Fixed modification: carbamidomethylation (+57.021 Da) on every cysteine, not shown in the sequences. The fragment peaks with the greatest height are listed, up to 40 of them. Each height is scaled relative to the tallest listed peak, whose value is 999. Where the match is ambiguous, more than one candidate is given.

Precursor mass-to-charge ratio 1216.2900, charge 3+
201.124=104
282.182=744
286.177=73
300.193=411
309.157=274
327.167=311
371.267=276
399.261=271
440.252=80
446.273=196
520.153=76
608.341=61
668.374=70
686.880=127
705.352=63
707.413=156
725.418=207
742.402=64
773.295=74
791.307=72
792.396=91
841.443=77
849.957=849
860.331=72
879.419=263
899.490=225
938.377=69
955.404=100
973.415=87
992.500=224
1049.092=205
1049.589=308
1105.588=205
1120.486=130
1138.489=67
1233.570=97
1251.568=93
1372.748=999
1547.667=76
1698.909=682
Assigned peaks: 446.273 y4, 705.352 y7 +SGD, 879.419 y9 +SS, 992.500 y10 +L, 1105.588 y11 +L, 1372.748 y14 +PGL, 686.880 y14^2, 1698.909 y17 +PTQ, 849.957 y17^2, 899.490 y18^2 +V, 1049.092 y21^2 +ISV, 841.443 y17-NH3^2, 201.124 int. IS, 282.182 int. ISV-H2O, 286.177 int. SVV, 300.193 int. ISV, 309.157 int. PTQ-H2O, 327.167 int. PTQ, 399.261 int. ISVV, 1049.589 y21^2 M+1
Call: ESFCLGHTEFVSRISVVPTQPGLLLSSSGDGTLR 90%
PTMs: only the fixed ones; Monoisotopic mass: 3645.8461 Da; Mass error: +0.6 ppm; Source protein: tRNA (guanine-N(7)-)-methyltransferase non-catalytic subunit WDR4 (WDR4, P57081); Residues: 181-214; Taxon: Homo sapiens

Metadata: This one is from Homo sapiens. For these spectra the fragmentation method was HCD.